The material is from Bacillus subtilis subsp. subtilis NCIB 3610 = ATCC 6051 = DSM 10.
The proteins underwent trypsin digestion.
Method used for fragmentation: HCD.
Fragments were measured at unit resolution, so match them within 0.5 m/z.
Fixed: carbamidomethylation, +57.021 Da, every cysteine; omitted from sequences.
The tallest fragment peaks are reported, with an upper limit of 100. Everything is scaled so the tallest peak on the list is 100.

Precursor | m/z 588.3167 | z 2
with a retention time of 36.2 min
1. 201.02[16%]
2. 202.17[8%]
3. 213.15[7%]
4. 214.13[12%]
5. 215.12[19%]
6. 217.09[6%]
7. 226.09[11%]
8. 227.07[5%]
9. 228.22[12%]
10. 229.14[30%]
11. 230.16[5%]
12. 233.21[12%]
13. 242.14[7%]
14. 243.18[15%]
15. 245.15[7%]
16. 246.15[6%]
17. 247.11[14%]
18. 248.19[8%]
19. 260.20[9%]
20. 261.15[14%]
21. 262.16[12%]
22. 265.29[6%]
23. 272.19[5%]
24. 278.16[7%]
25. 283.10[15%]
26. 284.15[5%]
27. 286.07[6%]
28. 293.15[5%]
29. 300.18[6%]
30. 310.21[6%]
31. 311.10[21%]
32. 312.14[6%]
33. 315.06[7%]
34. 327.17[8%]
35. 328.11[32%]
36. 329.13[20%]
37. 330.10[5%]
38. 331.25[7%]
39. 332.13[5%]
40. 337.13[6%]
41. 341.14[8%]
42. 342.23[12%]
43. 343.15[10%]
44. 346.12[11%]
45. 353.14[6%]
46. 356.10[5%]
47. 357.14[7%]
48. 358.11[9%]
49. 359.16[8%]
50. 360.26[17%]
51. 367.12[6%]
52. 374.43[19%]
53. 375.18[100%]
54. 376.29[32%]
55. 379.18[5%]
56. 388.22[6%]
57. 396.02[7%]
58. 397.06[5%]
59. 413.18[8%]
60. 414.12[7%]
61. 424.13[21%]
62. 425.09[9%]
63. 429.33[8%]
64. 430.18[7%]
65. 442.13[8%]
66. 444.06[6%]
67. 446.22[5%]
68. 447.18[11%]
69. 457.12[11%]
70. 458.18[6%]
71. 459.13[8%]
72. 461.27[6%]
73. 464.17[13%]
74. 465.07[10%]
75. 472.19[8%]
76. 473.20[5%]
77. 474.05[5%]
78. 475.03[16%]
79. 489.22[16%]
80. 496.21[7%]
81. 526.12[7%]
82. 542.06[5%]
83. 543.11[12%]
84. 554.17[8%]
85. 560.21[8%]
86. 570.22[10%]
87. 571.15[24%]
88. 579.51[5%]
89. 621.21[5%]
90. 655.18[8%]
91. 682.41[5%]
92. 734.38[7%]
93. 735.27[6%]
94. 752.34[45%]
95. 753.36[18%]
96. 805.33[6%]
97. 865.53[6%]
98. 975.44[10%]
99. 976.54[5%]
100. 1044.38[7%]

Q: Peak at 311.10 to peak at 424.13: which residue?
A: Gap 113.03: leucine or isoleucine (L/I), residue mass 113.08.

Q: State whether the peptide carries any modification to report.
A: Yes. On the peptide: oxidation on M1.

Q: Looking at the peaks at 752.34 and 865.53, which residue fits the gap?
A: A difference of 113.19 is observed; it matches leucine or isoleucine (L/I), residue mass 113.08.

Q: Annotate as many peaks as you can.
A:
mz,ion
283.10,a2
293.15,b2-18
311.10,b2
328.11,y7(2+)
331.25,y3
424.13,b3
752.34,y8
753.36,y8 M+1
865.53,y9

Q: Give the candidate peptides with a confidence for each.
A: M[Oxidation]YLPPGGLGVR (0.95)

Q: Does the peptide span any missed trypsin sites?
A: The peptide contains none.

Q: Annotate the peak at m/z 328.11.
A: m/z 328.11 is due to y7(2+), that is, the last 7 residues (PGGLGVR), charge 2+.

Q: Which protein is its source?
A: Biotin carboxylase 1 (accC1, P49787), residues 358 to 368.